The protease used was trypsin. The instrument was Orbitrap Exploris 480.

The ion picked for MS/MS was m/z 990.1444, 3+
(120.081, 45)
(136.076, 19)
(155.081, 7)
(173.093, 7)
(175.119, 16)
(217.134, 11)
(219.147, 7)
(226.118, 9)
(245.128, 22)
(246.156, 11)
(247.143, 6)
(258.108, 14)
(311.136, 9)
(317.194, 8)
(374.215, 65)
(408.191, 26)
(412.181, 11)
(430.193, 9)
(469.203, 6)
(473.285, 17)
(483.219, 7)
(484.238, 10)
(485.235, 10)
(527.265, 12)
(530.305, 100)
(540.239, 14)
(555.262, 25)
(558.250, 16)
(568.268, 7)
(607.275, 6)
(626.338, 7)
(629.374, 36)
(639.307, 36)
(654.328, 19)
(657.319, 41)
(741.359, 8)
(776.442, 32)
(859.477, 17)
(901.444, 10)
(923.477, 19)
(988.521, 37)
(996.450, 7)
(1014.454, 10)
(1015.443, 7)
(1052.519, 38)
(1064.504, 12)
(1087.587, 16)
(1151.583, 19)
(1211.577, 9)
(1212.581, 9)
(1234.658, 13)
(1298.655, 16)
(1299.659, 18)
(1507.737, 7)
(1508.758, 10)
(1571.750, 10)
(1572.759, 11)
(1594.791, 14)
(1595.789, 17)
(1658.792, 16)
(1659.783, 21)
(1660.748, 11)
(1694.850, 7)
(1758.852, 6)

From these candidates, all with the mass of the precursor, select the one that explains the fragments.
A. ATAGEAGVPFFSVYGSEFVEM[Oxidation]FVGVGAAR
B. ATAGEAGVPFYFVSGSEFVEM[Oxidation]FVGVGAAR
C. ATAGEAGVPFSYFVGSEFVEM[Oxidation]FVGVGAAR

Which one? B, ATAGEAGVPFYFVSGSEFVEM[Oxidation]FVGVGAAR.

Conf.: firm
Fragment assignments: y6 at 530.31, y4 at 374.22, Imm-F at 120.08, b8 at 657.32, y10 at 1052.52, y10-CH4SO at 988.52, b8-H2O at 639.31, y7 at 629.37, y8 at 776.44, internal PFY at 408.19, internal PFYF at 555.26, internal PF at 245.13, y16 13C at 1659.78, y9 at 923.48, y11 at 1151.58, internal PFYFV at 654.33, Imm-Y at 136.08, y12 13C at 1299.66, y5 at 473.29, y16-CH4SO 13C at 1595.79, y9-CH4SO at 859.48, y1 at 175.12, y16 at 1658.79, b7 at 558.25, y12 at 1298.66, y11-CH4SO at 1087.59, b7-H2O at 540.24, internal AGE at 258.11, y16-CH4SO at 1594.79, y12-CH4SO at 1234.66, b11 at 1064.50, y15 13C at 1572.76, b5-H2O at 412.18, y2 at 246.16, internal PF-CO at 217.13, b10 at 901.44, y15 at 1571.75, b3-H2O at 226.12, b5 at 430.19, b12 13C at 1212.58, b12 at 1211.58, internal PFYFVS at 741.36, y3 at 317.19, b2-H2O at 155.08, b6-H2O at 483.22, internal FV-CO at 219.15, b2 at 173.09, internal FV at 247.14